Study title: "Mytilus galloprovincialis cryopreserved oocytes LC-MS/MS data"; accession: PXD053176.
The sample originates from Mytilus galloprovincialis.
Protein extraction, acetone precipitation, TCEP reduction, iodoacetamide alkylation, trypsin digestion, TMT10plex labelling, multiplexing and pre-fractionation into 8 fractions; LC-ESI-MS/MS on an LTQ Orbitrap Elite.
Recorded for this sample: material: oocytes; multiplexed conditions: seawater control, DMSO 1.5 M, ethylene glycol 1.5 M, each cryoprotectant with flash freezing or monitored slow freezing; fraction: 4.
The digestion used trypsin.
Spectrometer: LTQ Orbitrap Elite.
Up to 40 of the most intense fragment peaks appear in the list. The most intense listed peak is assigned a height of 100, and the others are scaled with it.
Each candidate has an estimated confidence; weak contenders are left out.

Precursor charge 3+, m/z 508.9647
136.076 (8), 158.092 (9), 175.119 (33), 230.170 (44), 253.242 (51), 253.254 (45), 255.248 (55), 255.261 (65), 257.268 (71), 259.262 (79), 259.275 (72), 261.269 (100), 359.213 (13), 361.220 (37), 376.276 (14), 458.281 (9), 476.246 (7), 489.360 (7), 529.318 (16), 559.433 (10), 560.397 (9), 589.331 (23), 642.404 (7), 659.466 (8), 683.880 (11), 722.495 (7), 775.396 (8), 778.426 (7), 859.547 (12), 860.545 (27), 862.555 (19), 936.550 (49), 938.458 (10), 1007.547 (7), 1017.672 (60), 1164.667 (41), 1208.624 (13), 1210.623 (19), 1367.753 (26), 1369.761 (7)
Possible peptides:
#1 [TMT6plex]-K[TMT6plex]YADIDSVR [99%]
Formula: C62[13C]8H115N15[15N]2O20
Precursor error: +0.6 ppm
Matched intensity: 26%
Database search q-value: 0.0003
From protein: Thioredoxin domain-containing protein 5 (MGAL_10B041593, A0A8B6BT38)
Residues: 323-331
Species: Mytilus galloprovincialis
Precursor neutral mass: 1523.872 Da
Fragment ions: 175.119 y1 | 361.220 y3 | 476.246 y4 | 589.331 y5 | 775.396 y7 | 938.458 y8 | 936.550 b4 | 1164.667 b6 | 158.092 y1-NH3 | 559.433 a1 | 722.495 a2 | 136.076 Y immonium | 230.170 intact tag